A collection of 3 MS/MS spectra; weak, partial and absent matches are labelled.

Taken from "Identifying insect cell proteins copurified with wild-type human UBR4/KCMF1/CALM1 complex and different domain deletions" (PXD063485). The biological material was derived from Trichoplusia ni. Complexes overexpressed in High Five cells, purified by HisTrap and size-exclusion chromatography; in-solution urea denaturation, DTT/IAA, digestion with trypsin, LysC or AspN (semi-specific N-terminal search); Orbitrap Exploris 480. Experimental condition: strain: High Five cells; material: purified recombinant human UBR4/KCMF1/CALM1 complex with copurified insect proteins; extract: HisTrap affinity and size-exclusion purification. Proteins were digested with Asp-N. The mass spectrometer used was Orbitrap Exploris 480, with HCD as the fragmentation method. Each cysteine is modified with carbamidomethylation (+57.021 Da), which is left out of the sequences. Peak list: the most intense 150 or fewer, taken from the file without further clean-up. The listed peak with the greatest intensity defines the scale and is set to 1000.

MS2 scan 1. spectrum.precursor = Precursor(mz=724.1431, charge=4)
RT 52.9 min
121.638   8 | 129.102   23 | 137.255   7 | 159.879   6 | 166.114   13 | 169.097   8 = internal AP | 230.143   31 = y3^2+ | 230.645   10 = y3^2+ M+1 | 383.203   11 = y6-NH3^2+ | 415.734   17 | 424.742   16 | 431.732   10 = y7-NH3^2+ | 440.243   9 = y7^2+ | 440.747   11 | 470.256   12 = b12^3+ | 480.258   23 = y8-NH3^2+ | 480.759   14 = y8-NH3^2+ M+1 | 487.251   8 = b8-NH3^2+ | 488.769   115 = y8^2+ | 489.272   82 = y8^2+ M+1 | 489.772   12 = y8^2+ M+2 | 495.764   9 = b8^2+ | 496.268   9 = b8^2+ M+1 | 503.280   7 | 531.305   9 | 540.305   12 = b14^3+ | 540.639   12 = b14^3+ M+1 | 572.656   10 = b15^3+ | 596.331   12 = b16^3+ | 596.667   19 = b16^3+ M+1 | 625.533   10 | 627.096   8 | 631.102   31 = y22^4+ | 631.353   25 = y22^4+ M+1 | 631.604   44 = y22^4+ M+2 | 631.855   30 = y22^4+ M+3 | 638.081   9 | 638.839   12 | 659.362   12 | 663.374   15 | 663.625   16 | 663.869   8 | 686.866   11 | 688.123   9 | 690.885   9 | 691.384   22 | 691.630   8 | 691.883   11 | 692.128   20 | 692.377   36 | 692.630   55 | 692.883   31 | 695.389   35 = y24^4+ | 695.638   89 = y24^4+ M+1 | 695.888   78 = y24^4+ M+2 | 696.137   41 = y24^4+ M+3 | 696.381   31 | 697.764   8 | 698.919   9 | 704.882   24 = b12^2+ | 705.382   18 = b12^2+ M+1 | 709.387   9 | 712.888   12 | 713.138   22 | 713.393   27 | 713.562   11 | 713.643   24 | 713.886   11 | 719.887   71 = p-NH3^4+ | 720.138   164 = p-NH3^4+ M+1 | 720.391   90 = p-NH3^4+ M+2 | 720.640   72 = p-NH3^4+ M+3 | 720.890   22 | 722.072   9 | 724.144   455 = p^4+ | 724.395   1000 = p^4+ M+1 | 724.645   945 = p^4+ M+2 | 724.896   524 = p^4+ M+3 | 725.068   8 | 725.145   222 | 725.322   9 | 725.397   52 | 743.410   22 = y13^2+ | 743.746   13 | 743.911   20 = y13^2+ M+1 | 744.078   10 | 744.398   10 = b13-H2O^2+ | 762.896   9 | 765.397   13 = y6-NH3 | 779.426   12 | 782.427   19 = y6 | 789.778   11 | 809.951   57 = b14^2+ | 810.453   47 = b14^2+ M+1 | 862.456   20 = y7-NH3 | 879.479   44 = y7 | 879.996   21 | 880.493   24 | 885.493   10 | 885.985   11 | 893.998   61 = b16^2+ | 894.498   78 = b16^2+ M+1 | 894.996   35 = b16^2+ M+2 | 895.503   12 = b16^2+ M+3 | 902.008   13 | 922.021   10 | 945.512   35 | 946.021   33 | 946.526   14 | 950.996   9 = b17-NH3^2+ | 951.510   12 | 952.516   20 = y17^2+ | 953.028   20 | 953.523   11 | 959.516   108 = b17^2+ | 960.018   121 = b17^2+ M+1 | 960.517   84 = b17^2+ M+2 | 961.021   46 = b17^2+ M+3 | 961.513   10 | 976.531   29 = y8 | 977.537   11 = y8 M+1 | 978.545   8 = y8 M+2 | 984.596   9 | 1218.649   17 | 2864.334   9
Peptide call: DKEHRAPRPHLAPLPAMPPPPERRQ, 90%
Chemical formula: C127H205N43O33S | Calculated monoisotopic mass: 2892.5406 Da | Error: +0.9 ppm | Measured neutral mass: 2892.543 Da

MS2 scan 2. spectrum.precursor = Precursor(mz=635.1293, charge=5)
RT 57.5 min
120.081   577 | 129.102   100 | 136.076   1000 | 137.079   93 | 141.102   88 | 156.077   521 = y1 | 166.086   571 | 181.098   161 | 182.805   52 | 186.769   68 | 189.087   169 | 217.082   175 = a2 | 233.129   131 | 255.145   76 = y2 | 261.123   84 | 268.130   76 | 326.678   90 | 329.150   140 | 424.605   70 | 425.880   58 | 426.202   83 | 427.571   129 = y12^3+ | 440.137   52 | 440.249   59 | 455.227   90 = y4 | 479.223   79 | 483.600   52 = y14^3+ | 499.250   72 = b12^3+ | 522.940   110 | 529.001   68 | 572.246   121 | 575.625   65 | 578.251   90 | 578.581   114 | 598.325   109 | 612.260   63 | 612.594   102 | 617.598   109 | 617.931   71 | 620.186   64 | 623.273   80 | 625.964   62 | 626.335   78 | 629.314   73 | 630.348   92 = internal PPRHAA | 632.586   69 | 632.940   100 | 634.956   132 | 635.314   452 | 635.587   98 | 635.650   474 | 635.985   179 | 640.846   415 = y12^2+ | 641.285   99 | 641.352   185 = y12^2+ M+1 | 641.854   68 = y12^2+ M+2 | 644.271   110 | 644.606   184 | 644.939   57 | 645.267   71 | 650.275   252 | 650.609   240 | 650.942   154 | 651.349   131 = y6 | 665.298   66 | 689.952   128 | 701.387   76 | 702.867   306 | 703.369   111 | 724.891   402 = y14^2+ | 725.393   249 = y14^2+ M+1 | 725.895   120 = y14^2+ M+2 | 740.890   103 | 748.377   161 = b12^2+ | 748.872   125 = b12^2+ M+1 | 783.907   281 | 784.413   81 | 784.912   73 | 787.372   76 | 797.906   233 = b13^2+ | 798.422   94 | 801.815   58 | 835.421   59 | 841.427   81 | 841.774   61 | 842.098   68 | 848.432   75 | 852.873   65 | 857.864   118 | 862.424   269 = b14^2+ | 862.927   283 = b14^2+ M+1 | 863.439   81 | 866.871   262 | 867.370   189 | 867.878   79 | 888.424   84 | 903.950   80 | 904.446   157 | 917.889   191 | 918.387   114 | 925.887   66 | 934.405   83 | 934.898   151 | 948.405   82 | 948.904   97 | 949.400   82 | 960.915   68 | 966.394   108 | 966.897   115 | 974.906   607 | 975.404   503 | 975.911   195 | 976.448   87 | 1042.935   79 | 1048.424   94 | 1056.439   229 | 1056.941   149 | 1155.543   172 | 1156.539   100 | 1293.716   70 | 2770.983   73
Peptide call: DEPRDDKPRLLCVEPAPPRHAAPVAEVH, 90%
Chemical formula: C137H219N43O42S | Calculated monoisotopic mass: 3170.6043 Da | Error: +1.8 ppm | Measured neutral mass: 3170.610 Da

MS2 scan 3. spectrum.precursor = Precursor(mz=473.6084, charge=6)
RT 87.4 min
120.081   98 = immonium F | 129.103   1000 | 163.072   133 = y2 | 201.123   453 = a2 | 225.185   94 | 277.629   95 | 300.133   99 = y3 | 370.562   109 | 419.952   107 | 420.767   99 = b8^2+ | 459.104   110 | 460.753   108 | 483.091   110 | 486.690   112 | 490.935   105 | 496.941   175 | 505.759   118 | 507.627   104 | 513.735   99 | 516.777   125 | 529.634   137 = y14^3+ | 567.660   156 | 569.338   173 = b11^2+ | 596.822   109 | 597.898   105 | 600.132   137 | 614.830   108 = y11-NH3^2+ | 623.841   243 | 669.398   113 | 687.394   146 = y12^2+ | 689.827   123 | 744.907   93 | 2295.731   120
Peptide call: DLKGAKKVPEAIVNKIIRSFKSNHGS, 60%
Measured neutral mass: 2835.607 Da